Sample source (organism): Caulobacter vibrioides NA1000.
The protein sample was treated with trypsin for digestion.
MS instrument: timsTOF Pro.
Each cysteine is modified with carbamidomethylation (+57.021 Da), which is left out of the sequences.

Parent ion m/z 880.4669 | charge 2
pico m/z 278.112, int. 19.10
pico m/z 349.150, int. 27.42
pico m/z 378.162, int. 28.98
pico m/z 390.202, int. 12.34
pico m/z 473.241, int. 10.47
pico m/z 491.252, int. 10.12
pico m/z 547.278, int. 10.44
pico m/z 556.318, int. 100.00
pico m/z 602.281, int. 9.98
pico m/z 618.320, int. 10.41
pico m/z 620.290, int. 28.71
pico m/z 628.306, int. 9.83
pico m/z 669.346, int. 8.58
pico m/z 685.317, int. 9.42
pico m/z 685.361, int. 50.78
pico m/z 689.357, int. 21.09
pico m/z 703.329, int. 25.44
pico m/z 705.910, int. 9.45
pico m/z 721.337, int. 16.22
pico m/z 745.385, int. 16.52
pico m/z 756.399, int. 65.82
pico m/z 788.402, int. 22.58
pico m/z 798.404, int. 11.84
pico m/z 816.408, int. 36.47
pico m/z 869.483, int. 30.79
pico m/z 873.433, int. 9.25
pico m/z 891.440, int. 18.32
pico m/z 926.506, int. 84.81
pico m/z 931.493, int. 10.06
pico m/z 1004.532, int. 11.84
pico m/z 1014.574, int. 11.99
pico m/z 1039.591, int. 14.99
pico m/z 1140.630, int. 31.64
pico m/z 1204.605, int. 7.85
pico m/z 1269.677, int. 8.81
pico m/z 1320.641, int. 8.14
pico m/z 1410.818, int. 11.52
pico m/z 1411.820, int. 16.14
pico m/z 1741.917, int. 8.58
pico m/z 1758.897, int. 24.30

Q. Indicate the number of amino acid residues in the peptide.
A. Length: 16 residues.

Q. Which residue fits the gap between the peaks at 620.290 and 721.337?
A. The spacing of 101.047 matches threonine (T), whose residue mass is 101.048.

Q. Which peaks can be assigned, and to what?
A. 556.318 = y5; 926.506 = y9; 756.399 = y7; 685.361 = y6; 816.408 = b7-H2O; 1140.630 = y11; 869.483 = y8; 378.162 = b3; 620.290 = b5; 703.329 = b6-H2O; 891.440 = b8; 721.337 = b6; 1039.591 = y10; 390.202 = internal-EFL; 1004.532 = b9; 473.241 = b4-H2O; 491.252 = b4; 602.281 = b5-H2O; 873.433 = b8-H2O; 1269.677 = y12; 1204.605 = b11

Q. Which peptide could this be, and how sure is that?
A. TEFLETLGLAEPGLNR
Match confidence: very high
Probable co-eluting peptide: NYAPTVVLLDEGNLIK (2+), giving 278.112 = b2; 349.150 = b3; 745.385 = b7; 1014.574 = y9; 1410.818 = y13